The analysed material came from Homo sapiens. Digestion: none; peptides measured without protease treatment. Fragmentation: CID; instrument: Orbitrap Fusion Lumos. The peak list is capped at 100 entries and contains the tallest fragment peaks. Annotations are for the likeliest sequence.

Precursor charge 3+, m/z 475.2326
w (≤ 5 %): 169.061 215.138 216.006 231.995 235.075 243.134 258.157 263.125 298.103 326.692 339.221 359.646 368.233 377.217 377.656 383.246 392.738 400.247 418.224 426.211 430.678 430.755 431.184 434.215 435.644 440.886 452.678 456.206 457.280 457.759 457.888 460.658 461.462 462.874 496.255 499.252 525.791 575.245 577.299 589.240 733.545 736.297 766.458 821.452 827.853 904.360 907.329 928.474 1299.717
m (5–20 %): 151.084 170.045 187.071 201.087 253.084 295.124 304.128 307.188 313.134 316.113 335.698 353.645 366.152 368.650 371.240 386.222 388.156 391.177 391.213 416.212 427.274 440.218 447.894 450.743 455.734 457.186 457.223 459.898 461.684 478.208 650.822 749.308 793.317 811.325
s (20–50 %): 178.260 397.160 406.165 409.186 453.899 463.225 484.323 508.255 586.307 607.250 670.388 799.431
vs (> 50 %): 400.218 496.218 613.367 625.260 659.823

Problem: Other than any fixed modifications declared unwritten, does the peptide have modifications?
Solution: Yes, as follows: oxidation on M11.

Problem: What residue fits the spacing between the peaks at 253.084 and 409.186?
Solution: Gap 156.102: arginine (R), residue mass 156.101.

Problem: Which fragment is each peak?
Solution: 253.084 [y2 +M[Oxidation]S], 409.186 [y3 +R], 496.218 [y4 +S], 625.260 [y5 +E], 313.134 [y5++], 377.656 [y6++ +E], 811.325 [y7 +G], 406.165 [y7++], 258.157 [b2 +RT], 371.240 [b3 +L], 484.323 [b4 +L], 613.367 [b5 +E], 307.188 [b5++], 670.388 [b6 +G], 335.698 [b6++], 799.431 [b7 +E], 400.218 [b7++], 928.474 [b8 +E], 508.255 [b9++ +S], 586.307 [b10++ +R], 659.823 [b11++ +M[Oxidation]], 235.075 [y2-H2O], 391.177 [y3-H2O], 478.208 [y4-H2O], 607.250 [y5-H2O], 304.128 [y5-H2O++], 736.297 [y6-H2O], 368.650 [y6-H2O++], 793.317 [y7-H2O], 397.160 [y7-H2O++], 461.684 [y8-H2O++], 326.692 [b6-H2O++], 391.213 [b7-H2O++], 455.734 [b8-H2O++], 499.252 [b9-H2O++], 577.299 [b10-H2O++], 650.822 [b11-H2O++], 453.899 [p-CH4SO+++], 169.061 [int(EG-H2O)], 187.071 [int(EG)], 215.138 [int(TL)], 243.134 [int(LE)], 298.103 [int(EGE-H2O)], 316.113 [int(EGE)]

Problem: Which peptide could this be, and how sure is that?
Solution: RTLLEGEESRM[Oxidation]S
Est. probability: 99%

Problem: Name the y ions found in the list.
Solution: y2, y3, y4, y5, y6 and y7.